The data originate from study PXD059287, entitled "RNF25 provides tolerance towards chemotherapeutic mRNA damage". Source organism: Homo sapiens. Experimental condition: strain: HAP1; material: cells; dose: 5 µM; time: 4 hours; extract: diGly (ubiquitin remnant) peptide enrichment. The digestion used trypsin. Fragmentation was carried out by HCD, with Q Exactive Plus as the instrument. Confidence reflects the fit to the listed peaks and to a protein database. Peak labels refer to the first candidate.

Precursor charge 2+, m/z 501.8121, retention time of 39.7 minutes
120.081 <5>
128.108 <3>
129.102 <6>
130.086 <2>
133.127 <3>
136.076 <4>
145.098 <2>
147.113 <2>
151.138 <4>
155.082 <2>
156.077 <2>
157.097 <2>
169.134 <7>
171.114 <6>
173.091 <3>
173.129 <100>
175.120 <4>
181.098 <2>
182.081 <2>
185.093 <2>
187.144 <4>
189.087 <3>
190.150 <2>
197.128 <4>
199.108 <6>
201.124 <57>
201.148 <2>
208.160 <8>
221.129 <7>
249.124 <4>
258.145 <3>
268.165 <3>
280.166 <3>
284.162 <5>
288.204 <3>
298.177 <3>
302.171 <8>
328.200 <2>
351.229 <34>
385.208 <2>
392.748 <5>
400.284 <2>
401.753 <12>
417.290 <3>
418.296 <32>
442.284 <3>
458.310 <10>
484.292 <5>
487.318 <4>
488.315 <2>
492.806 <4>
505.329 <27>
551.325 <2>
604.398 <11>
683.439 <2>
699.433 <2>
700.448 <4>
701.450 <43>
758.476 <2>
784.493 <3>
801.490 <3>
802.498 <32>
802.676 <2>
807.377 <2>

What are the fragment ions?
y1 (151.138), y2 (208.160), y4 (418.296), y5 (505.329), y6 (604.398), y7 (701.450), y7^2 (351.229), y8 (802.498), y8^2 (401.753), b2 (201.124), b3 (302.171), y1-18 (133.127), y2-18 (190.150), y4-18 (400.284), y5-18 (487.318), y7-18 (683.439), y8-18 (784.493), y8-18^2 (392.748), y9-18^2 (442.284), b3-18 (284.162), a2 (173.129), precursor-18^2 (492.806), int SP-28 (157.097), int PV-28 (169.134), int LG (171.114), int TP-18 (181.098), int SP (185.093), int PV (197.128), int TP (199.108), int PLG (268.165), int VTP-18 (280.166), int VTP (298.177), int TPVS (385.208)

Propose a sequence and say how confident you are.
TVTPVSPLGK[Label:2H(4)] [0.99]

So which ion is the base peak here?
The identity of the m/z 173.129 peak is a2: the first 2 residues (TV), charge 1+, minus CO.

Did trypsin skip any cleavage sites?
No site was missed.

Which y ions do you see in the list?
y1, y2, y4, y5, y6, y7 and y8.